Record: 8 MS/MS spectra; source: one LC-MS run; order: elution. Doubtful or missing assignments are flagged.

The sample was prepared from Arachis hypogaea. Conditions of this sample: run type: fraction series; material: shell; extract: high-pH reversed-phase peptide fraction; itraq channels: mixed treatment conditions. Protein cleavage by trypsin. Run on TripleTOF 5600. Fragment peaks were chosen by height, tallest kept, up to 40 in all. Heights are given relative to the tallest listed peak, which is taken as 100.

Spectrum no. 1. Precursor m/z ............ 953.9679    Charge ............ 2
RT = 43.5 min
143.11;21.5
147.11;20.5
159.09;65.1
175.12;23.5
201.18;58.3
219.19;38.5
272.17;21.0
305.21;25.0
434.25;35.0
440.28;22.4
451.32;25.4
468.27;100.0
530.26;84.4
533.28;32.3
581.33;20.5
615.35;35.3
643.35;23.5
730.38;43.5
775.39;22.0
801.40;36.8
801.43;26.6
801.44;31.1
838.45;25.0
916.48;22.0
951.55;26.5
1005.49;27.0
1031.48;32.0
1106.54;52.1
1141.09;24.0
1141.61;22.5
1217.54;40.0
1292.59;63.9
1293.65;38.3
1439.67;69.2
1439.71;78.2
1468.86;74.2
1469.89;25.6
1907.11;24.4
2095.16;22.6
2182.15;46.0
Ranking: {"[iTRAQ8plex]-YFWTMVNQPNFR": "firm, 99%"}
Annotation:
143.11;21.5 <n/a>
147.11;20.5 <n/a>
159.09;65.1 <imm W>
175.12;23.5 <y(1)>
201.18;58.3 <n/a>
219.19;38.5 <n/a>
272.17;21.0 <n/a>
305.21;25.0 <tag ion>
434.25;35.0 <n/a>
440.28;22.4 <a(1)>
451.32;25.4 <n/a>
468.27;100.0 <b(1)>
530.26;84.4 <n/a>
533.28;32.3 <y(4)>
581.33;20.5 <n/a>
615.35;35.3 <b(2)>
643.35;23.5 <n/a>
730.38;43.5 <n/a>
775.39;22.0 <y(6)>
801.40;36.8 <n/a>
801.43;26.6 <b(3)>
801.44;31.1 <n/a>
838.45;25.0 <n/a>
916.48;22.0 <n/a>
951.55;26.5 <n/a>
1005.49;27.0 <y(8)>
1031.48;32.0 <n/a>
1106.54;52.1 <y(9)>
1141.09;24.0 <n/a>
1141.61;22.5 <n/a>
1217.54;40.0 <n/a>
1292.59;63.9 <y(10)>
1293.65;38.3 <n/a>
1439.67;69.2 <y(11)>
1439.71;78.2 <n/a>
1468.86;74.2 <n/a>
1469.89;25.6 <n/a>
1907.11;24.4 <n/a>
2095.16;22.6 <n/a>
2182.15;46.0 <n/a>

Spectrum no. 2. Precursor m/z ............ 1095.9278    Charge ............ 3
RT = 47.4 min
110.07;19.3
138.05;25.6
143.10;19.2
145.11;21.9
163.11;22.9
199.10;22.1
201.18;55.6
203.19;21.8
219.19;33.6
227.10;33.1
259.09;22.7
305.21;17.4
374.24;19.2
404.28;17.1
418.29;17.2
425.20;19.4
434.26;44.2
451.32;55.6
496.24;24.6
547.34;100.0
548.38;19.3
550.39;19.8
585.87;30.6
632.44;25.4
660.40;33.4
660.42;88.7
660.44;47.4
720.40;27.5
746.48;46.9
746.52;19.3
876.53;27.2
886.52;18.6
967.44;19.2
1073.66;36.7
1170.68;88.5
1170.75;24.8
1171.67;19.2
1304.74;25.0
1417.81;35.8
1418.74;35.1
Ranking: {"[iTRAQ8plex]-ELIPESVTMIPELEETPPTEPVVK[iTRAQ8plex]": "good, 90%"}
Annotation:
110.07;19.3 <n/a>
138.05;25.6 <n/a>
143.10;19.2 <n/a>
145.11;21.9 <n/a>
163.11;22.9 <n/a>
199.10;22.1 <n/a>
201.18;55.6 <n/a>
203.19;21.8 <n/a>
219.19;33.6 <n/a>
227.10;33.1 <int. PE>
259.09;22.7 <int. EE>
305.21;17.4 <tag ion>
374.24;19.2 <n/a>
404.28;17.1 <n/a>
418.29;17.2 <n/a>
425.20;19.4 <n/a>
434.26;44.2 <b(1)>
451.32;55.6 <y(1)>
496.24;24.6 <n/a>
547.34;100.0 <b(2)>
548.38;19.3 <n/a>
550.39;19.8 <y(2)>
585.87;30.6 <y(8)(2+)>
632.44;25.4 <a(3)>
660.40;33.4 <n/a>
660.42;88.7 <b(3)>
660.44;47.4 <n/a>
720.40;27.5 <n/a>
746.48;46.9 <n/a>
746.52;19.3 <y(4)>
876.53;27.2 <n/a>
886.52;18.6 <b(5)>
967.44;19.2 <n/a>
1073.66;36.7 <y(7)>
1170.68;88.5 <y(8)>
1170.75;24.8 <n/a>
1171.67;19.2 <y(8) iso1>
1304.74;25.0 <b(9)>
1417.81;35.8 <b(10)>
1418.74;35.1 <n/a>

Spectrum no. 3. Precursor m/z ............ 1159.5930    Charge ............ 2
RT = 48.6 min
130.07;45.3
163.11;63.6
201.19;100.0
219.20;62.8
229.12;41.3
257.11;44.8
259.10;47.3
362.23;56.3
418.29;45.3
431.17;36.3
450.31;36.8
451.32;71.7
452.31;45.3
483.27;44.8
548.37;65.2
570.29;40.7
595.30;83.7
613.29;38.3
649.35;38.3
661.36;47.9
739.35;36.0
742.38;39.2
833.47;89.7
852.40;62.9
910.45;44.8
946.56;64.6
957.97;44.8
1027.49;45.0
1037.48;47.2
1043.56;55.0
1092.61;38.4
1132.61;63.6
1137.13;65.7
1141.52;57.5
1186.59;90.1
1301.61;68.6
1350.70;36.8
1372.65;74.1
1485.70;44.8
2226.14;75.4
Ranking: {"[iTRAQ8plex]-GTGEALLADFEVSEGIYSR": "good, 90%"}
Annotation:
130.07;45.3 <n/a>
163.11;63.6 <n/a>
201.19;100.0 <n/a>
219.20;62.8 <n/a>
229.12;41.3 <n/a>
257.11;44.8 <n/a>
259.10;47.3 <n/a>
362.23;56.3 <b(1)>
418.29;45.3 <n/a>
431.17;36.3 <n/a>
450.31;36.8 <n/a>
451.32;71.7 <n/a>
452.31;45.3 <n/a>
483.27;44.8 <n/a>
548.37;65.2 <n/a>
570.29;40.7 <n/a>
595.30;83.7 <y(5)>
613.29;38.3 <n/a>
649.35;38.3 <b(4)>
661.36;47.9 <n/a>
739.35;36.0 <n/a>
742.38;39.2 <n/a>
833.47;89.7 <b(6)>
852.40;62.9 <n/a>
910.45;44.8 <y(8)>
946.56;64.6 <b(7)>
957.97;44.8 <n/a>
1027.49;45.0 <n/a>
1037.48;47.2 <n/a>
1043.56;55.0 <n/a>
1092.61;38.4 <n/a>
1132.61;63.6 <b(9)>
1137.13;65.7 <n/a>
1141.52;57.5 <n/a>
1186.59;90.1 <y(10)>
1301.61;68.6 <y(11)>
1350.70;36.8 <n/a>
1372.65;74.1 <y(12)>
1485.70;44.8 <y(13)>
2226.14;75.4 <n/a>

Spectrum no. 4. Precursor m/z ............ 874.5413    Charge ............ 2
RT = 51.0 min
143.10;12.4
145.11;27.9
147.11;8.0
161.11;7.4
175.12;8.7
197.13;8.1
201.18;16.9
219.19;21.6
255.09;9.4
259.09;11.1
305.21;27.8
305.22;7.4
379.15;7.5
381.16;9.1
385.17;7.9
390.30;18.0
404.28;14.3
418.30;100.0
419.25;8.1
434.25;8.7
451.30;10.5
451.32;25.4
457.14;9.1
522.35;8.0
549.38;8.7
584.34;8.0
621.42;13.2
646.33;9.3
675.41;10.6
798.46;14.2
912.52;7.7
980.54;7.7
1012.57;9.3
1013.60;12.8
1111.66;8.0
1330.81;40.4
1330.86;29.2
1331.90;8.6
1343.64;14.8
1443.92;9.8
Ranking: {"[iTRAQ8plex]-IPALVDTLVAK[iTRAQ8plex]": "good, 90%"}
Annotation:
143.10;12.4 <n/a>
145.11;27.9 <n/a>
147.11;8.0 <n/a>
161.11;7.4 <n/a>
175.12;8.7 <n/a>
197.13;8.1 <n/a>
201.18;16.9 <n/a>
219.19;21.6 <n/a>
255.09;9.4 <n/a>
259.09;11.1 <n/a>
305.21;27.8 <tag ion>
305.22;7.4 <n/a>
379.15;7.5 <n/a>
381.16;9.1 <n/a>
385.17;7.9 <n/a>
390.30;18.0 <a(1)>
404.28;14.3 <n/a>
418.30;100.0 <b(1)>
419.25;8.1 <n/a>
434.25;8.7 <n/a>
451.30;10.5 <n/a>
451.32;25.4 <y(1)>
457.14;9.1 <n/a>
522.35;8.0 <y(2)>
549.38;8.7 <n/a>
584.34;8.0 <n/a>
621.42;13.2 <y(3)>
646.33;9.3 <n/a>
675.41;10.6 <n/a>
798.46;14.2 <n/a>
912.52;7.7 <n/a>
980.54;7.7 <n/a>
1012.57;9.3 <n/a>
1013.60;12.8 <n/a>
1111.66;8.0 <n/a>
1330.81;40.4 <y(10)>
1330.86;29.2 <n/a>
1331.90;8.6 <n/a>
1343.64;14.8 <n/a>
1443.92;9.8 <n/a>

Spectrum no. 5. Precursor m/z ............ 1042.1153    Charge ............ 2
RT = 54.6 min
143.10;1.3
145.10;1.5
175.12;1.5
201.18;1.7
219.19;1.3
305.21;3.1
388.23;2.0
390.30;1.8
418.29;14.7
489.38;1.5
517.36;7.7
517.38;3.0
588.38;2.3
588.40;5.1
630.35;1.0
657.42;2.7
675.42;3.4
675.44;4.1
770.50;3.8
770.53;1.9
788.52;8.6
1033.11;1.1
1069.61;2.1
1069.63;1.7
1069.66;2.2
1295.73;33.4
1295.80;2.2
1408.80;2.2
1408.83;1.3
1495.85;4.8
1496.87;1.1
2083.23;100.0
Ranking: {"[iTRAQ8plex]-LVASLPEGGVLLLENVR": "firm, 99%"}
Annotation:
143.10;1.3 <n/a>
145.10;1.5 <n/a>
175.12;1.5 <y(1)>
201.18;1.7 <n/a>
219.19;1.3 <n/a>
305.21;3.1 <tag ion>
388.23;2.0 <y(3)>
390.30;1.8 <a(1)>
418.29;14.7 <b(1)>
489.38;1.5 <a(2)>
517.36;7.7 <b(2)>
517.38;3.0 <n/a>
588.38;2.3 <n/a>
588.40;5.1 <b(3)>
630.35;1.0 <y(5)>
657.42;2.7 <b(4)-H2O>
675.42;3.4 <n/a>
675.44;4.1 <b(4)>
770.50;3.8 <b(5)-H2O>
770.53;1.9 <n/a>
788.52;8.6 <b(5)>
1033.11;1.1 <precursor-H2O(2+)>
1069.61;2.1 <n/a>
1069.63;1.7 <y(10)>
1069.66;2.2 <n/a>
1295.73;33.4 <y(12)>
1295.80;2.2 <n/a>
1408.80;2.2 <y(13)>
1408.83;1.3 <n/a>
1495.85;4.8 <y(14)>
1496.87;1.1 <y(14) iso1>
2083.23;100.0 <precursor>

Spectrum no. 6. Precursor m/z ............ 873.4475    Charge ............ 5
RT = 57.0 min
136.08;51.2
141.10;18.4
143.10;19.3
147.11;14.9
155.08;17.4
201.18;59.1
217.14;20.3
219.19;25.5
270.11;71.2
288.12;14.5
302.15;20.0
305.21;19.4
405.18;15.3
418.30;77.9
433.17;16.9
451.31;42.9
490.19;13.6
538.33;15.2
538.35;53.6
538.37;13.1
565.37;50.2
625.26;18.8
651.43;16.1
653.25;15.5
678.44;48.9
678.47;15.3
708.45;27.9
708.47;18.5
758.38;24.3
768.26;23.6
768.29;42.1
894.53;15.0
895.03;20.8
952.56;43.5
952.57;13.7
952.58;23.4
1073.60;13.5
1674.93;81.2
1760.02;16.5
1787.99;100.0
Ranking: {"[iTRAQ8plex]-IFLPEGLLDRSEIPPYLTGEVPGDYGYDPFGLSK[iTRAQ8plex]": "good, 90%"}
Annotation:
136.08;51.2 <imm Y>
141.10;18.4 <n/a>
143.10;19.3 <n/a>
147.11;14.9 <n/a>
155.08;17.4 <int. PG>
201.18;59.1 <n/a>
217.14;20.3 <n/a>
219.19;25.5 <n/a>
270.11;71.2 <int. PGD>
288.12;14.5 <int. TGE>
302.15;20.0 <int. PFG>
305.21;19.4 <tag ion>
405.18;15.3 <n/a>
418.30;77.9 <b(1)>
433.17;16.9 <int. PGDY>
451.31;42.9 <y(1)>
490.19;13.6 <int. PGDYG>
538.33;15.2 <n/a>
538.35;53.6 <y(2)>
538.37;13.1 <n/a>
565.37;50.2 <b(2)>
625.26;18.8 <n/a>
651.43;16.1 <y(3)>
653.25;15.5 <int. PGDYGY>
678.44;48.9 <b(3)>
678.47;15.3 <n/a>
708.45;27.9 <y(4)>
708.47;18.5 <n/a>
758.38;24.3 <n/a>
768.26;23.6 <n/a>
768.29;42.1 <n/a>
894.53;15.0 <b(13)(2+)>
895.03;20.8 <b(13)(2+) iso1>
952.56;43.5 <n/a>
952.57;13.7 <y(6)>
952.58;23.4 <n/a>
1073.60;13.5 <n/a>
1674.93;81.2 <b(12)>
1760.02;16.5 <a(13)>
1787.99;100.0 <b(13)>

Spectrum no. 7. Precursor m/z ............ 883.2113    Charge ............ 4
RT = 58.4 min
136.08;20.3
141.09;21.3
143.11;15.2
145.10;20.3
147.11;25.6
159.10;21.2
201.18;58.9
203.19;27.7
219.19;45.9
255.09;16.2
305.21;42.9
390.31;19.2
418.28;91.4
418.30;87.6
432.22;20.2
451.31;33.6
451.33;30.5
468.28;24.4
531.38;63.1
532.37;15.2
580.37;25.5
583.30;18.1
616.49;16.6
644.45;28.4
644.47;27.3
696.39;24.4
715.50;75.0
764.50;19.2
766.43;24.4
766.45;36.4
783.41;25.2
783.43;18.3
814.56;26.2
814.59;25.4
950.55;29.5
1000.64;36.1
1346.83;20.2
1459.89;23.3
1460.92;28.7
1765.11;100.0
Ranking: {"[iTRAQ8plex]-YDISPQQIEELINGYANLVSLVPSMK[iTRAQ8plex]": "tentative, 60%"}
Annotation:
136.08;20.3 <imm Y>
141.09;21.3 <n/a>
143.11;15.2 <n/a>
145.10;20.3 <n/a>
147.11;25.6 <n/a>
159.10;21.2 <n/a>
201.18;58.9 <n/a>
203.19;27.7 <n/a>
219.19;45.9 <n/a>
255.09;16.2 <n/a>
305.21;42.9 <tag ion>
390.31;19.2 <n/a>
418.28;91.4 <n/a>
418.30;87.6 <n/a>
432.22;20.2 <n/a>
451.31;33.6 <y(1)>
451.33;30.5 <n/a>
468.28;24.4 <b(1)>
531.38;63.1 <n/a>
532.37;15.2 <n/a>
580.37;25.5 <n/a>
583.30;18.1 <b(2)>
616.49;16.6 <n/a>
644.45;28.4 <n/a>
644.47;27.3 <n/a>
696.39;24.4 <b(3)>
715.50;75.0 <n/a>
764.50;19.2 <n/a>
766.43;24.4 <n/a>
766.45;36.4 <y(4)>
783.41;25.2 <b(4)>
783.43;18.3 <n/a>
814.56;26.2 <n/a>
814.59;25.4 <n/a>
950.55;29.5 <n/a>
1000.64;36.1 <n/a>
1346.83;20.2 <n/a>
1459.89;23.3 <n/a>
1460.92;28.7 <n/a>
1765.11;100.0 <n/a>
Probable second peptide in the scan: [iTRAQ8plex]-ILLAVADALEK[iTRAQ8plex] (2+, m/z 882.54): b(2) 531.38, y(2) 580.37, b(3) 644.47, b(4) 715.50, b(5) 814.56, y(6) 950.55, b(7) 1000.64, y(10) 1346.83

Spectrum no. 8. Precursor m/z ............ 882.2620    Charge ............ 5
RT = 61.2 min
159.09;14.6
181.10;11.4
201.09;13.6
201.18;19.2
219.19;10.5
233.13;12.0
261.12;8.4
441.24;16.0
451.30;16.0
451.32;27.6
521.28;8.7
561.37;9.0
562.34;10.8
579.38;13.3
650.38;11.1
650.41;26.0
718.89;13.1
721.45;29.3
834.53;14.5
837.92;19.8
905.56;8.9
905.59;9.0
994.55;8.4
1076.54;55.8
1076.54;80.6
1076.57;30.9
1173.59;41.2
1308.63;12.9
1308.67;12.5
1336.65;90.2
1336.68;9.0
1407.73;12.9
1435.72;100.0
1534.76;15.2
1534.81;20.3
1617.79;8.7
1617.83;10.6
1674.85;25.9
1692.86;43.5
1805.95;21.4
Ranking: {"[iTRAQ8plex]-RPASNMDPYVVTGLLAETTLLWEPTLEAEALAAQK[iTRAQ8plex]": "good, 90%"}
Annotation:
159.09;14.6 <imm W>
181.10;11.4 <n/a>
201.09;13.6 <int. AE>
201.18;19.2 <n/a>
219.19;10.5 <n/a>
233.13;12.0 <int. PY-CO>
261.12;8.4 <int. PY>
441.24;16.0 <int. EPTL>
451.30;16.0 <n/a>
451.32;27.6 <y(1)>
521.28;8.7 <n/a>
561.37;9.0 <y(2)-H2O>
562.34;10.8 <y(2)-NH3>
579.38;13.3 <y(2)>
650.38;11.1 <n/a>
650.41;26.0 <y(3)>
718.89;13.1 <n/a>
721.45;29.3 <y(4)>
834.53;14.5 <y(5)>
837.92;19.8 <b(13)-H2O(2+)>
905.56;8.9 <n/a>
905.59;9.0 <y(6)>
994.55;8.4 <n/a>
1076.54;55.8 <n/a>
1076.54;80.6 <b(7)>
1076.57;30.9 <n/a>
1173.59;41.2 <b(8)>
1308.63;12.9 <n/a>
1308.67;12.5 <a(9)>
1336.65;90.2 <b(9)>
1336.68;9.0 <n/a>
1407.73;12.9 <a(10)>
1435.72;100.0 <b(10)>
1534.76;15.2 <n/a>
1534.81;20.3 <b(11)>
1617.79;8.7 <n/a>
1617.83;10.6 <b(12)-H2O>
1674.85;25.9 <b(13)-H2O>
1692.86;43.5 <b(13)>
1805.95;21.4 <b(14)>